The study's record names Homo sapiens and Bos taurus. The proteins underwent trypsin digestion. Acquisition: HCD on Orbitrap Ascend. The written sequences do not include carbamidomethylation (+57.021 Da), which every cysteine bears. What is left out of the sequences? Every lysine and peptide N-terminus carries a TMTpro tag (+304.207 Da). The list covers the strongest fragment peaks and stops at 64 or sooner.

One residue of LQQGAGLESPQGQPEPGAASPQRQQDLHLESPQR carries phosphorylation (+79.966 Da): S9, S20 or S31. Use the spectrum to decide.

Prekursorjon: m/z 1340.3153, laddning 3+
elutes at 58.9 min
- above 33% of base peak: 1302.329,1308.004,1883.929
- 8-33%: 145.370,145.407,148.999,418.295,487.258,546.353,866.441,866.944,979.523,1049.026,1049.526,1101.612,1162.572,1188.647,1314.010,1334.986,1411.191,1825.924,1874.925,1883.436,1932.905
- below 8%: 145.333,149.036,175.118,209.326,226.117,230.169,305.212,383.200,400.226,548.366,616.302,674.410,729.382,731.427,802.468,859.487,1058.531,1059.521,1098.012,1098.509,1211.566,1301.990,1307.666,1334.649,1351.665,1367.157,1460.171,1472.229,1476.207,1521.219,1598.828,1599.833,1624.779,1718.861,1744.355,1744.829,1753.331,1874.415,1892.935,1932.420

The site is S20: LQQGAGLESPQGQPEPGAAS(+79.97)PQRQQDLHLESPQR. For y19^2 at 1098.012, b9 at 1188.647 and b13 at 1598.828, S20 gives a match and placement on S9 gives none. What is seen for y4 at 487.258, y7 at 866.441 and y8 at 979.523 fits S20 and does not fit S31.

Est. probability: 0.99
Fragment assignments: 175.118 is y1; 226.117 is int. PGA; 305.212 is whole tag; 383.200 is y3-17; 400.226 is y3; 418.295 is b1; 487.258 is y4; 546.353 is b2; 616.302 is y5; 674.410 is b3; 729.382 is y6; 731.427 is b4; 802.468 is b5; 859.487 is b6; 866.441 is y7; 979.523 is y8; 1049.026 is y19-98^2; 1098.012 is y19^2; 1098.509 is y19^2+i; 1101.612 is b8; 1188.647 is b9; 1307.666 is parent-98^3; 1334.649 is parent-17^3; 1334.986 is parent-17^3+i; 1367.157 is y25-98^2; 1598.828 is b13; 1599.833 is b13+i